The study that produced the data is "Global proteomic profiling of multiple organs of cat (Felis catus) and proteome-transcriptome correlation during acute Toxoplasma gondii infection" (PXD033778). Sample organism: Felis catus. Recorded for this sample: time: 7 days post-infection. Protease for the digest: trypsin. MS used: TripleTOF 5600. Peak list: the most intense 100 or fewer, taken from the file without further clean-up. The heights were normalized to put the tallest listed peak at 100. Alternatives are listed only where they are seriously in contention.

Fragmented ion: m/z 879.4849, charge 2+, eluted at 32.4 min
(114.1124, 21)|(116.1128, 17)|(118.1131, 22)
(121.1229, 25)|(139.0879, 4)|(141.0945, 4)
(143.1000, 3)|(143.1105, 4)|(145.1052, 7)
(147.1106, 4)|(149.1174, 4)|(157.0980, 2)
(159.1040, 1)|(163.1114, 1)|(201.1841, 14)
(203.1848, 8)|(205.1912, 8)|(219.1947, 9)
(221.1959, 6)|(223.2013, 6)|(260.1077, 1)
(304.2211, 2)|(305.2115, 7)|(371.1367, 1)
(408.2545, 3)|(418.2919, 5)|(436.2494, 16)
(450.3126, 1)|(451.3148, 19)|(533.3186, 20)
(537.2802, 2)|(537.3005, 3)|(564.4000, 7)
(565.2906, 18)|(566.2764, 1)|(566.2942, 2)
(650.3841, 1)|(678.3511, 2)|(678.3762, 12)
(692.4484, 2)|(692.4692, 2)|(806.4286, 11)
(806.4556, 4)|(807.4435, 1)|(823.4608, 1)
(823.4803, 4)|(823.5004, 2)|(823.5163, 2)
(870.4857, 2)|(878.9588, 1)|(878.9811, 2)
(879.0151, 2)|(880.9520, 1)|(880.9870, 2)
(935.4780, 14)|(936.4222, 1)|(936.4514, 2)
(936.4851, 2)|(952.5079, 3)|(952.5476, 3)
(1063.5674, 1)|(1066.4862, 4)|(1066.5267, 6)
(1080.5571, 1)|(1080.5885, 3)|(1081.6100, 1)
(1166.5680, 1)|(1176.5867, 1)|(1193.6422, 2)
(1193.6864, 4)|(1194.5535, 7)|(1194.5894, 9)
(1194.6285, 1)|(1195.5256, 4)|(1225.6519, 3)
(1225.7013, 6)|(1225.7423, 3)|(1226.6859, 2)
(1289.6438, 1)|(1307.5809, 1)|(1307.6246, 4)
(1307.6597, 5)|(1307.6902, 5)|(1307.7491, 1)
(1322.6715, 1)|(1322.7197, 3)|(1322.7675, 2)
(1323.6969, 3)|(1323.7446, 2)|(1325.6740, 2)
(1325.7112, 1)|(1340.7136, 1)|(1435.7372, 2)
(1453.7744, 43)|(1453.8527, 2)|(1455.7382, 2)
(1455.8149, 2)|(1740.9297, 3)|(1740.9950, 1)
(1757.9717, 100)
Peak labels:
- 114.11: reporter ion
- 116.11: reporter ion
- 118.11: reporter ion
- 121.12: reporter ion
- 305.21: intact tag
- 408.25: a1
- 436.25: b1
- 451.31: y1
- 537.30: a2
- 564.40: y2
- 565.29: b2
- 566.29: b2 M+1
- 650.38: a3
- 678.38: b3
- 692.47: y3
- 806.43: b4
- 823.50: y4
- 870.49: p-18^2
- 935.48: b5
- 936.49: b5 M+1
- 952.55: y5
- 1063.57: y6-17
- 1066.53: b6
- 1080.59: y6
- 1176.59: b7-18
- 1193.69: y7
- 1194.59: b7
- 1289.64: b8-18
- 1307.66: b8
- 1322.72: y8
- 1757.97: p
What it could be:
* (+304.21)-MELQEMQLK(+304.21) (60%)
* (+304.21)-MEIQEMQLK(+304.21) (35%)
Measured neutral mass: 1756.955 Da